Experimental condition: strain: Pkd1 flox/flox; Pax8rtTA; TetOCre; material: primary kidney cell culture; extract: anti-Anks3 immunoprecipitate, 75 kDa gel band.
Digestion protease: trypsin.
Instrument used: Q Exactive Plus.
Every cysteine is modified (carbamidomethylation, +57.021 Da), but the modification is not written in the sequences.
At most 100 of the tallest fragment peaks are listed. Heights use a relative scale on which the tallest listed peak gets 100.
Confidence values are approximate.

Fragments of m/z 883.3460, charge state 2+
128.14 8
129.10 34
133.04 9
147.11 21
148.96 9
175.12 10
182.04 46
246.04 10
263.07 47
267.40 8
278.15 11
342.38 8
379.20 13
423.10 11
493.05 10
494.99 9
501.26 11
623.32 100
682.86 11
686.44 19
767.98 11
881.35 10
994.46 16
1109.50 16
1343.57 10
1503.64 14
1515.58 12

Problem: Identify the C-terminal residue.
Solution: That is lysine (K).

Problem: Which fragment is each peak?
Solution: 129.10 -> y1-H2O; 133.04 -> imm C(cam); 147.11 -> y1; 263.07 -> b2; 278.15 -> y2; 379.20 -> y3; 423.10 -> b3; 623.32 -> y5; 994.46 -> y8; 1109.50 -> y9; 1343.57 -> y11; 1503.64 -> y12

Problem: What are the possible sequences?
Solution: {"DM[Oxidation]CSFDNEQPFTMK": "99%"}

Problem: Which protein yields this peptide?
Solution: Protein kinase C iota type (Prkci, Q62074), residues 56 to 69.

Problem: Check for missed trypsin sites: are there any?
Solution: Missed sites: 0.

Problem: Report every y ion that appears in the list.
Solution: y1, y2, y3, y5, y8, y9, y11 and y12.

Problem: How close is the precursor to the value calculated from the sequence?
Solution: That is an error of -1.1 ppm, since the calculated m/z is 883.3469.